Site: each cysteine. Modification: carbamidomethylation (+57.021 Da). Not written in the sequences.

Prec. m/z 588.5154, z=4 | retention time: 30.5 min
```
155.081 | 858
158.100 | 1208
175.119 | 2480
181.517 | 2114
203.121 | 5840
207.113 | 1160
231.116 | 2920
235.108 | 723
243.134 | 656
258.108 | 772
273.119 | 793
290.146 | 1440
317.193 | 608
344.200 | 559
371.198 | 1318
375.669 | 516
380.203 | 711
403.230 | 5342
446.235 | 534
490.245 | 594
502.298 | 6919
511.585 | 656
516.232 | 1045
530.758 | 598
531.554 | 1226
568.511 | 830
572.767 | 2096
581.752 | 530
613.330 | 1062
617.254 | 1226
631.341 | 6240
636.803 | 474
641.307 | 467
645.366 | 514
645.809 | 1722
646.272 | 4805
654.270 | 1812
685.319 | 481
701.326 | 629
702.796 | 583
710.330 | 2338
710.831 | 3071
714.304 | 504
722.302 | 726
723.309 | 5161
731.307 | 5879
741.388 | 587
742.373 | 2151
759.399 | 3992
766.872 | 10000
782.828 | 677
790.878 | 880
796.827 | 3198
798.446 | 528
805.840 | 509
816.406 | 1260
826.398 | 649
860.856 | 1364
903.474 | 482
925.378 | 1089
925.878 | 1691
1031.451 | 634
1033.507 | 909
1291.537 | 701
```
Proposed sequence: YATTHREGDMEPGM[Oxidation]QEVLDR
How sure: 80%
Lower-ranked matches: YATTHREGDMEP[Oxidation]GMQEVLDR (confidence 10%); YATTHREGDM[Oxidation]EPGMQEVLDR (confidence 5%)
The fragments leave the site open.
Protein: Uncharacterized protein (CHLRE_02g091900v5, A0A2K3E1D8)
Explained peaks (first sequence):
```
155.081 | 858 "internal PG"
158.100 | 1208 "none"
175.119 | 2480 "y1"
181.517 | 2114 "none"
203.121 | 5840 "none"
207.113 | 1160 "a2"
231.116 | 2920 "none"
235.108 | 723 "b2"
243.134 | 656 "none"
258.108 | 772 "internal QE"
273.119 | 793 "y2-NH3"
290.146 | 1440 "y2"
317.193 | 608 "none"
344.200 | 559 "none"
371.198 | 1318 "y6-H2O²⁺"
375.669 | 516 "none"
380.203 | 711 "y6²⁺"
403.230 | 5342 "y3"
446.235 | 534 "none"
490.245 | 594 "none"
502.298 | 6919 "y4"
511.585 | 656 "none"
516.232 | 1045 "b9²⁺"
530.758 | 598 "y9²⁺"
531.554 | 1226 "b14³⁺"
568.511 | 830 "none"
572.767 | 2096 "none"
581.752 | 530 "b10²⁺"
613.330 | 1062 "y5-H2O"
617.254 | 1226 "b16³⁺"
631.341 | 6240 "y5"
636.803 | 474 "none"
641.307 | 467 "none"
645.366 | 514 "none"
645.809 | 1722 "none"
646.272 | 4805 "b11²⁺"
654.270 | 1812 "none"
685.319 | 481 "none"
701.326 | 629 "none"
702.796 | 583 "none"
710.330 | 2338 "none"
710.831 | 3071 "none"
714.304 | 504 "b13-H2O²⁺"
722.302 | 726 "none"
723.309 | 5161 "b13²⁺"
731.307 | 5879 "none"
741.388 | 587 "y6-H2O"
742.373 | 2151 "y6-NH3"
759.399 | 3992 "y6"
766.872 | 10000 "none"
782.828 | 677 "none"
790.878 | 880 "none"
796.827 | 3198 "b14²⁺"
798.446 | 528 "none"
805.840 | 509 "none"
816.406 | 1260 "none"
826.398 | 649 "none"
860.856 | 1364 "b15²⁺"
903.474 | 482 "none"
925.378 | 1089 "b16²⁺"
925.878 | 1691 "b16²⁺ isotope"
1031.451 | 634 "b9"
1033.507 | 909 "none"
1291.537 | 701 "b11"
```

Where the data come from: The sample is from Chlamydomonas reinhardtii. Sample details: strain: CC-4422 (dhc1b-3, mt+); genotype: dhc1b-3 temperature-sensitive dynein-2 heavy chain mutant; material: cilia; treatment: 34 °C for 10 hours, in situ DSSO cross-linking; medium: Tris-acetate-phosphate (TAP); extract: DSSO cross-linked peptides, size exclusion chromatography fraction; fraction: SEC C4. Proteolytic enzyme: trypsin. The instrument used was Orbitrap Eclipse.